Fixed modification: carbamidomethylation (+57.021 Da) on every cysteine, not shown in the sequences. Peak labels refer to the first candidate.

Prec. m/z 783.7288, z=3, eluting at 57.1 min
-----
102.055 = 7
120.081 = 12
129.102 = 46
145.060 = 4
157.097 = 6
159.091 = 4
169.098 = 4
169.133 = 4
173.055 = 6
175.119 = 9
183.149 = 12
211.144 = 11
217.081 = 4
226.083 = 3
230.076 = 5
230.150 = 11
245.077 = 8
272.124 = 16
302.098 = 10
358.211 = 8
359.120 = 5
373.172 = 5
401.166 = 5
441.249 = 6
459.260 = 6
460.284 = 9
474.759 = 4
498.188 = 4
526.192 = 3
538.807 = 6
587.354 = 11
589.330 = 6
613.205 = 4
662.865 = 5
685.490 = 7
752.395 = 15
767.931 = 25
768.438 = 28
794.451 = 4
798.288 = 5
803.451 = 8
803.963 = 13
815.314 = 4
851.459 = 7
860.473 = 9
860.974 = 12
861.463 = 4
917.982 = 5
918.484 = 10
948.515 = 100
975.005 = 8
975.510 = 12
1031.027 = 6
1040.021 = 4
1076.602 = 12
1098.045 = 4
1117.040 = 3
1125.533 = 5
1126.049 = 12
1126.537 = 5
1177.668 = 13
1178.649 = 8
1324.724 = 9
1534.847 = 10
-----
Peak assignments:
m/z 175.119: y1
m/z 460.284: y4
m/z 589.330: y5
m/z 752.395: y6
m/z 851.459: y7
m/z 948.515: y8
m/z 474.759: y8++
m/z 1076.602: y9
m/z 538.807: y9++
m/z 1177.668: y10
m/z 1324.724: y11
m/z 662.865: y11++
m/z 1534.847: y13
m/z 767.931: y13++
m/z 803.451: y14++
m/z 860.473: y15++
m/z 917.982: y16++
m/z 975.005: y17++
m/z 157.097: b2
m/z 272.124: b3
m/z 401.166: b4
m/z 815.314: b8
m/z 794.451: y14-H2O++
m/z 1031.027: y18-NH3++
m/z 1117.040: y20-NH3++
m/z 498.188: b5-NH3
m/z 613.205: b6-NH3
m/z 798.288: b8-NH3
m/z 129.102: a2
m/z 373.172: a4
m/z 145.060: internal GD-CO
m/z 169.098: internal AP
m/z 173.055: internal GD
m/z 183.149: internal PI-CO
m/z 211.144: internal PI
m/z 217.081: internal DE-CO
m/z 230.076: internal ND
m/z 230.150: internal TK
m/z 245.077: internal DE
m/z 302.098: internal GDE
m/z 358.211: internal PIF
m/z 359.120: internal DEN
m/z 459.260: internal PIFT
m/z 587.354: internal PIFTK
m/z 102.055: imm E
m/z 120.081: imm F
m/z 768.438: y13++ 13C
m/z 860.974: y15++ 13C
m/z 918.484: y16++ 13C
m/z 975.510: y17++ 13C
Proposed peptide: VGDENDNAPIFTKPVYEVSVR, 0.50; alternatively VGDENDNAPLFTKPVYEVSVR, 0.50

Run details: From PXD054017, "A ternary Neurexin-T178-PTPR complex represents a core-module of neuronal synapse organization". Species in the dataset: Mus musculus and Rattus norvegicus. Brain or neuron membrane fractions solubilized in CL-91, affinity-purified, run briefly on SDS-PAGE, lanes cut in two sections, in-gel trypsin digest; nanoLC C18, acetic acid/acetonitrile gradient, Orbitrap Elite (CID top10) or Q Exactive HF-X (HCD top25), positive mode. The protease used was trypsin.